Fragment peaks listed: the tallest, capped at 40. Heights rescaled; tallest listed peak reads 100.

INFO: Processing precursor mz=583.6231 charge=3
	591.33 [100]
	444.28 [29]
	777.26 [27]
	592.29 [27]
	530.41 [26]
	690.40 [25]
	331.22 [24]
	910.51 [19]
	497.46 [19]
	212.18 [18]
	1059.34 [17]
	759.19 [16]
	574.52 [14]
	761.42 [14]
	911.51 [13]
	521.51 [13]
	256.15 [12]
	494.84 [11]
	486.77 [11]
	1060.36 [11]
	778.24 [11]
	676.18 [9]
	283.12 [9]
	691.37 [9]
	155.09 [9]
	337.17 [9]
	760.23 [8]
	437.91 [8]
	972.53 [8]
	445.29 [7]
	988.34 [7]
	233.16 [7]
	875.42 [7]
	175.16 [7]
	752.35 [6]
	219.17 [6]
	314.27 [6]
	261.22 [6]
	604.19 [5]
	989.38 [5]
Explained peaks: 175.16 = y1, 314.27 = y3-17, 331.22 = y3, 437.91 = b7^2, 444.28 = y4, 445.29 = y4 isotope, 486.77 = y9^2, 494.84 = b8^2, 530.41 = b9^2, 591.33 = y5, 592.29 = y5 isotope, 676.18 = b5, 690.40 = y6, 691.37 = y6 isotope, 759.19 = b13^2 or b6-18, 761.42 = y7, 777.26 = b6, 778.24 = b6 isotope, 875.42 = y8, 972.53 = y9, 988.34 = b8, 989.38 = b8 isotope, 1059.34 = b9, 1060.36 = b9 isotope
Rank 1: NTHC(+57.02)YTPNAVFIVGR (confidence 99%)
PTMs: carbamidomethylation on C4
Chemical formula: C77H117N23O22S
Precursor mass error: +0.6 ppm
Share of listed intensity explained: 71%
Order taken from the database: N1-Y5, V13-G14

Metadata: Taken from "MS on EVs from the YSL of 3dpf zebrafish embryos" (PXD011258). This one is from Danio rerio. Sample details: material: extracellular vesicles. The digestion used trypsin. Fragmentation: HCD; instrument: LTQ Orbitrap. MS2 resolution: low (0.5 m/z tolerance).